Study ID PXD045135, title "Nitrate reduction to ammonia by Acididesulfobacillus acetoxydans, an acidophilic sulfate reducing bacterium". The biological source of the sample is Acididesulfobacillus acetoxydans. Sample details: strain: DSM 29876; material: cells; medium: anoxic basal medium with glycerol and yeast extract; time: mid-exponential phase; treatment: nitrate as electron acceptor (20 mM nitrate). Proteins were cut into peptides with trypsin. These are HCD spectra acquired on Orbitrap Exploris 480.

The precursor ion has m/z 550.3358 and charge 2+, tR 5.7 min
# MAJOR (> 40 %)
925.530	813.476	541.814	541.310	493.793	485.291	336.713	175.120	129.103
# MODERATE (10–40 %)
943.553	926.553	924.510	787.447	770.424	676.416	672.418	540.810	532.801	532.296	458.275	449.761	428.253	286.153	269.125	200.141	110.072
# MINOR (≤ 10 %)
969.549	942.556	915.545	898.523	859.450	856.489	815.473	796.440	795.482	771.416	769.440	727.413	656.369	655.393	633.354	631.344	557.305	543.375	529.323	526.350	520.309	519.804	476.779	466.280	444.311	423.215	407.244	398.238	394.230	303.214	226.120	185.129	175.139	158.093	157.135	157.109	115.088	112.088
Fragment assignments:
| m/z | ion |
|---|---|
| 175.120 | y1 +R |
| 444.311 | y3 +IR |
| 543.375 | y4 +V |
| 672.418 | y5 +E |
| 336.713 | y5++ |
| 787.447 | y6 +D |
| 394.230 | y6++ |
| 915.545 | y7 +K |
| 458.275 | y7++ |
| 493.793 | y8++ +A |
| 185.129 | b2 +IA |
| 428.253 | b4 +KD |
| 656.369 | b6 +EV |
| 769.440 | b7 +I |
| 157.109 | y1-H2O |
| 158.093 | y1-NH3 |
| 526.350 | y4-NH3 |
| 655.393 | y5-NH3 |
| 770.424 | y6-NH3 |
| 898.523 | y7-NH3 |
| 449.761 | y7-NH3++ |
| 969.549 | y8-NH3 |
| 157.135 | a2 |
| 200.141 | internal AK |
| 112.088 | R-NH3 immonium |
Candidate sequences:
#1 IAKDEVIRR - 99%
Modifications: none | Elemental formula: C47H86N16O14 | Calculated mass: 1098.6509 Da | Error: +5.5 ppm | Cleavages seen: 8 of 8 | Protein match: ABC transporter (DEACI_1085, A0A8S0WEX2) | Residues: 219-227 | Protein's organism: Acididesulfobacillus acetoxydans
Probably mixed in: ERHPIYKR, charge 2, m/z 549.81; its peaks: b2 286.153, y2 303.214, b3 423.215, y3 466.280, b5 633.354, y5 676.416, y6 813.476, b7 924.510